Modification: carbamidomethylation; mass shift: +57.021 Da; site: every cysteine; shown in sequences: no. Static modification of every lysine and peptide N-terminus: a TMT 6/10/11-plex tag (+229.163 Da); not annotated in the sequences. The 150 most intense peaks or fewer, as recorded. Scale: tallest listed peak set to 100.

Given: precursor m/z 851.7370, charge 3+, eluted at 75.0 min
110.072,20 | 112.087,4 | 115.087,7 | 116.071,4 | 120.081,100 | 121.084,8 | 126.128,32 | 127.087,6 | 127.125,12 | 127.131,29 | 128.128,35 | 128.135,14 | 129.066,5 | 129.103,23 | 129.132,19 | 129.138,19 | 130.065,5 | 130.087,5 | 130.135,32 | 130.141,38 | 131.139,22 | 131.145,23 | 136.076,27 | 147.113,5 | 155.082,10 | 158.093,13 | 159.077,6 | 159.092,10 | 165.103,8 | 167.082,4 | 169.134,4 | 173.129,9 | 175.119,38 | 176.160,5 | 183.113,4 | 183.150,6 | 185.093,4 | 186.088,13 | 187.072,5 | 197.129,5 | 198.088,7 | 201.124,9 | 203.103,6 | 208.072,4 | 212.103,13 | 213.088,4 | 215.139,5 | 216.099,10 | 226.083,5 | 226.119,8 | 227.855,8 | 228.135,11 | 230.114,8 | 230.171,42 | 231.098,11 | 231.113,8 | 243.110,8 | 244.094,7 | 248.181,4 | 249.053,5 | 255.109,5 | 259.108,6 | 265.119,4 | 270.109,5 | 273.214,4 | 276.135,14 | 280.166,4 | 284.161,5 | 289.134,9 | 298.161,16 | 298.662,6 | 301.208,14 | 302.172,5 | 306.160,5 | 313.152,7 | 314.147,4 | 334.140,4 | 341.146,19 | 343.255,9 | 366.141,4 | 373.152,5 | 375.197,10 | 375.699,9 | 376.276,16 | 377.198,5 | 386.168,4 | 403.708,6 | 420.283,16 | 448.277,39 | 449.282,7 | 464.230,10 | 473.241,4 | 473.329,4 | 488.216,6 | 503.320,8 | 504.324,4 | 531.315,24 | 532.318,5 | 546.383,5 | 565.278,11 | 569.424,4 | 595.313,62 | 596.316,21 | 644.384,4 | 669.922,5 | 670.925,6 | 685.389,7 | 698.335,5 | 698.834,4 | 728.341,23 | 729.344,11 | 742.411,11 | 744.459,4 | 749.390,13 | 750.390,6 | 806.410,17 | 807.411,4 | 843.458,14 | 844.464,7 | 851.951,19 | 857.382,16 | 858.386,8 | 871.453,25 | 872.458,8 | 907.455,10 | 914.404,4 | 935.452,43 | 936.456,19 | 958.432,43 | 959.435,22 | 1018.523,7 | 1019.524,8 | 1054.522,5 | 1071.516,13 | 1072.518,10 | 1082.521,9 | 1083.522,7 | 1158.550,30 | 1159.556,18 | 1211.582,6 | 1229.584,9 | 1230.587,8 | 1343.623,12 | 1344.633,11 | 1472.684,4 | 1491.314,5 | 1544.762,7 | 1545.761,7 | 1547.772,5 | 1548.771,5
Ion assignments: 112.087: imm(R-NH3), 120.081: imm(F), 121.084: imm(F) isotope, 126.128: reporter ion, 127.087: internal PG-CO, 127.125: reporter ion, 127.131: reporter ion, 128.128: reporter ion, 128.135: reporter ion, 129.132: reporter ion, 129.138: reporter ion, 130.135: reporter ion, 130.141: reporter ion, 131.139: reporter ion, 131.145: reporter ion, 136.076: imm(Y), 155.082: internal PG, 158.093: y1-NH3, 159.077: internal AS, 173.129: internal SI-CO, 175.119: y1, 183.113: internal SI-H2O, 186.088: internal NA, 187.072: internal GE, 197.129: internal IT-H2O, 201.124: internal SI, 203.103: internal TE-CO, 212.103: internal PGG, 213.088: internal TE-H2O, 215.139: internal IT, 226.083: internal GGE-H2O, 230.171: cleaved tag, 231.098: internal TE, 243.110: internal QN, 244.094: internal GGE, 265.119: internal YT, 273.214: a1, 276.135: internal FQ, 284.161: internal SIT-H2O, 289.134: y2-NH3, 301.208: b1, 302.172: internal SIT, 306.160: y2, 314.147: internal QNA, 334.140: internal GEF, 341.146: internal PGGE, 377.198: y3, 420.283: a2, 448.277: b2, 449.282: b2 isotope, 464.230: y4, 488.216: internal PGGEF, 531.315: b3-CH4SO, 532.318: b3-CH4SO isotope, 565.278: y5, 595.313: b3, 596.316: b3 isotope, 685.389: b5-CH4SO, 728.341: y6, 729.344: y6 isotope, 742.411: b6-CH4SO, 749.390: b5, 750.390: b5 isotope, 806.410: b6, 807.411: b6 isotope, 857.382: y7, 858.386: y7 isotope, 871.453: b7-CH4SO, 872.458: b7-CH4SO isotope, 907.455: a7, 935.452: b7, 936.456: b7 isotope, 958.432: y8, 959.435: y8 isotope, 1018.523: b8-CH4SO, 1019.524: b8-CH4SO isotope, 1054.522: a8, 1071.516: y9, 1072.518: y9 isotope, 1082.521: b8, 1083.522: b8 isotope, 1158.550: y10, 1159.556: y10 isotope, 1211.582: y11-H2O, 1229.584: y11, 1230.587: y11 isotope, 1343.623: y12, 1344.633: y12 isotope
Candidate: AFM(ox)PGGEFQNASITEYTSAMR (confidence 99%)
Mods: oxidation on M3; Theoretical neutral mass: 2552.1879 Da; Precursor error: +0.5 ppm; Intensity explained: 76%; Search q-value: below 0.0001; Observed mass: 2552.189 Da; Residues the ladder does not order: P4-G5

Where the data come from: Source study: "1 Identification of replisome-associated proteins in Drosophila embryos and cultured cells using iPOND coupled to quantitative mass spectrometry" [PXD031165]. Biological source: Drosophila melanogaster. The enzyme used for digestion was trypsin. Fragmentation = HCD.